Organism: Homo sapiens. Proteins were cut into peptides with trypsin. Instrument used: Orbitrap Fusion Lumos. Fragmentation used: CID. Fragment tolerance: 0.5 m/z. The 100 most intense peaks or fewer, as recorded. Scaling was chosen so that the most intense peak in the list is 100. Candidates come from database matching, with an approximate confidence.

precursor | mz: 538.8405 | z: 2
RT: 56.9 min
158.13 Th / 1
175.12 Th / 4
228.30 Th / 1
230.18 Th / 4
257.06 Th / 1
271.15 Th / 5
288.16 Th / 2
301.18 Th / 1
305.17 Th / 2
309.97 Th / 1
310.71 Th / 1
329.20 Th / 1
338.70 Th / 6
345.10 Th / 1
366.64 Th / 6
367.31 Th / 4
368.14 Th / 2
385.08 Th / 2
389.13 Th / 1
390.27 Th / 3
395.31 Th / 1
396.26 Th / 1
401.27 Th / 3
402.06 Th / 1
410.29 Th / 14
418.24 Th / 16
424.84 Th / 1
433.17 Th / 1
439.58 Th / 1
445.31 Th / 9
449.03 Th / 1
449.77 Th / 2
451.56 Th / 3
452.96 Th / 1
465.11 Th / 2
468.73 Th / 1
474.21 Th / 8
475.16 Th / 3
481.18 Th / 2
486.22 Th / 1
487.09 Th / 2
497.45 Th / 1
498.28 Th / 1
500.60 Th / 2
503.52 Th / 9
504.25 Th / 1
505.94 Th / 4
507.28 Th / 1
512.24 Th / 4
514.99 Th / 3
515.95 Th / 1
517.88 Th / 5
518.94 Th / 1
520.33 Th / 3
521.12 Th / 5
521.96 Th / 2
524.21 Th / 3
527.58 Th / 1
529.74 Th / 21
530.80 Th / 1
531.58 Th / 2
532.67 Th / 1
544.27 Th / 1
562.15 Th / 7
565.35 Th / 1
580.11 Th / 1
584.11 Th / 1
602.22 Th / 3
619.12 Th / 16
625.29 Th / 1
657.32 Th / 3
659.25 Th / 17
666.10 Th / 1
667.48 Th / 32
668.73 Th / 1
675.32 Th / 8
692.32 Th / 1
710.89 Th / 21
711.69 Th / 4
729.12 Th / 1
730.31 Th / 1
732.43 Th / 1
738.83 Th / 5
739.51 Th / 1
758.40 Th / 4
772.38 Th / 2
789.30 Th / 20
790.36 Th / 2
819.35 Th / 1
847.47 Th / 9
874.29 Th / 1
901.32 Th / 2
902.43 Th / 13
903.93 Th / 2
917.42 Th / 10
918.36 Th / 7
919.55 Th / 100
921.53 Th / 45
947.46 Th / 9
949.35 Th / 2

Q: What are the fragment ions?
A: {"529.74": "precursor-H2O^2+", "789.30": "b5", "659.25": "y6", "418.24": "b1", "902.43": "b6", "675.32": "b4", "562.15": "b3", "271.15": "y2-NH3", "175.12": "y1", "657.32": "b4-H2O", "475.16": "b2", "602.22": "y5", "390.27": "a1", "772.38": "b5-NH3", "790.36": "b5 isotope"}

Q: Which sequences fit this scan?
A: (tmtpro)-LGSLNLR
Conf.: 0.95

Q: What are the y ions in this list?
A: y1, y5 and y6.